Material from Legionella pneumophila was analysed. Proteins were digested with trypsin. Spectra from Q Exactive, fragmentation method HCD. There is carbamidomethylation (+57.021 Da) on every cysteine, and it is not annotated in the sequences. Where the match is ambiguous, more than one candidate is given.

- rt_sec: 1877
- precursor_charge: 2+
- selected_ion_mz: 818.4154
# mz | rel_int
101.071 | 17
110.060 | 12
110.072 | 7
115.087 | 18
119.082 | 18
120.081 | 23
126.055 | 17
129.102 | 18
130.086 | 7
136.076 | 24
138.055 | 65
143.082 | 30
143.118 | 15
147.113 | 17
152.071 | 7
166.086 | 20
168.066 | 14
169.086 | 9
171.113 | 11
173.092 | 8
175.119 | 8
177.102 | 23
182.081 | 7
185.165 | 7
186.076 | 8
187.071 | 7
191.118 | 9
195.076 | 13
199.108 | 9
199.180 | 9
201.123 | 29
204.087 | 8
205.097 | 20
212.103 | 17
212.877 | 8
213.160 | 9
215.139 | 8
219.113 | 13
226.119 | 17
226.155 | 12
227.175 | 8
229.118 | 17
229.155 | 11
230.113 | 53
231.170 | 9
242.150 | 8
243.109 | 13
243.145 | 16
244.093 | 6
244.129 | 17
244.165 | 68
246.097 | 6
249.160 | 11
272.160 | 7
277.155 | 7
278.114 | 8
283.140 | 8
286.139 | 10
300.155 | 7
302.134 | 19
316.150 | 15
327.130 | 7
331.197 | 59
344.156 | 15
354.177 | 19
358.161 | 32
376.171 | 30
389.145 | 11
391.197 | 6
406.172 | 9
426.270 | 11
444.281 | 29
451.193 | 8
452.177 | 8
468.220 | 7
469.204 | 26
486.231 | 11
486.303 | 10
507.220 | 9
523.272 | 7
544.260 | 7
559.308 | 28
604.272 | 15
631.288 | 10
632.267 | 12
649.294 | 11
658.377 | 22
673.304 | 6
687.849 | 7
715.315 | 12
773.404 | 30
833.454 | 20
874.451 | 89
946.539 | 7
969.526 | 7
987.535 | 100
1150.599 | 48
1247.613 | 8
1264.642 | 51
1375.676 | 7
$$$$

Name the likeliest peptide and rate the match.
AATQNYLTDVDLSPK
Confidence: 99%

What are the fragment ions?
m/z 101.071: Imm-Q
m/z 115.087: a2
m/z 129.102: y1-18
m/z 130.086: y1-17
m/z 136.076: Imm-Y
m/z 143.082: b2
m/z 147.113: y1
m/z 173.092: int. AT
m/z 201.123: int. LS
m/z 212.103: int. TQ-18
m/z 215.139: int. LT
m/z 226.119: b3-18
m/z 226.155: y2-18
m/z 229.118: int. DL
m/z 230.113: int. TQ
m/z 243.109: int. QN
m/z 244.129: b3
m/z 244.165: y2
m/z 249.160: int. YL-28
m/z 277.155: int. YL
m/z 278.114: int. NY
m/z 316.150: int. TDV
m/z 331.197: y3
m/z 344.156: int. TQN
m/z 354.177: b4-18
m/z 391.197: int. NYL
m/z 406.172: int. QNY
m/z 426.270: y4-18
m/z 444.281: y4
m/z 468.220: b5-18
m/z 469.204: b5-17
m/z 486.231: b5
m/z 507.220: int. TQNY
m/z 559.308: y5
m/z 631.288: b6-18
m/z 632.267: b6-17
m/z 649.294: b6
m/z 658.377: y6
m/z 687.849: y12-18^2
m/z 773.404: y7
m/z 874.451: y8
m/z 969.526: y9-18
m/z 987.535: y9
m/z 1150.599: y10
m/z 1247.613: y11-17
m/z 1264.642: y11
m/z 1375.676: y12-17

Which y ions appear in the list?
y1, y2, y3, y4, y5, y6, y7, y8, y9, y10 and y11.

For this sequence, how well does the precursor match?
The calculated m/z is 818.4149, so the error is +0.7 ppm.

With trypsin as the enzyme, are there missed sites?
No.

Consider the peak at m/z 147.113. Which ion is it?
At m/z 147.113: y1, corresponding to the last residue (K), charge 1+.